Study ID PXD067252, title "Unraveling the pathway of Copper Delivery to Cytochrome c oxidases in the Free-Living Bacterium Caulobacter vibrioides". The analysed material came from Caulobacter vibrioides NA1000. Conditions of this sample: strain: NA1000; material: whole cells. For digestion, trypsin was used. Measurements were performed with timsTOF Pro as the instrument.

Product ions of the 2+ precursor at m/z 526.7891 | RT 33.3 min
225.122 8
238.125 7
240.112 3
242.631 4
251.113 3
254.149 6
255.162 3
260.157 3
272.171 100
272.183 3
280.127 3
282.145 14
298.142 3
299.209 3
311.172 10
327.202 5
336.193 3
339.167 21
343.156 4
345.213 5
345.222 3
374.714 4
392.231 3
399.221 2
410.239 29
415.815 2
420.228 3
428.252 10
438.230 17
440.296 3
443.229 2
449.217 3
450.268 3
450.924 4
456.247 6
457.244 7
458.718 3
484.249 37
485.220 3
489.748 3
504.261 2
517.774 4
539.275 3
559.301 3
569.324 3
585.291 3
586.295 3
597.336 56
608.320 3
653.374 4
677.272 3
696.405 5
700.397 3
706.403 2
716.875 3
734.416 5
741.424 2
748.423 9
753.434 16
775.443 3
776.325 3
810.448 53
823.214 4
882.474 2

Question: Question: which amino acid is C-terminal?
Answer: Arginine (R).

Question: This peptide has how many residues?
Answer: A total of 10 residues.

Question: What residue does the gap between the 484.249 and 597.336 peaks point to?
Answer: The residue mass of leucine or isoleucine (L/I) is 113.084, which matches the gap of 113.087.

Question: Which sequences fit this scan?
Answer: ELGGVIPDPR (99%)

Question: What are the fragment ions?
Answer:
225.122  b2-H2O
272.171  y2
282.145  b3-H2O
327.202  int LGGV
339.167  b4-H2O
428.252  a5
438.230  b5-H2O
456.247  b5
484.249  y4
569.324  b6
597.336  y5
696.405  y6
753.434  y7
810.448  y8

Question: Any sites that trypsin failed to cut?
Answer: There are none.

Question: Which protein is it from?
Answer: Membrane-bound lytic murein transglycosylase B (CCNA_03431, A0A0H3CBK3), residues 83 to 92.

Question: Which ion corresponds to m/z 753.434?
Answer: Peak m/z 753.434 -> y7: the last 7 residues (GVIPDPR), charge 1+.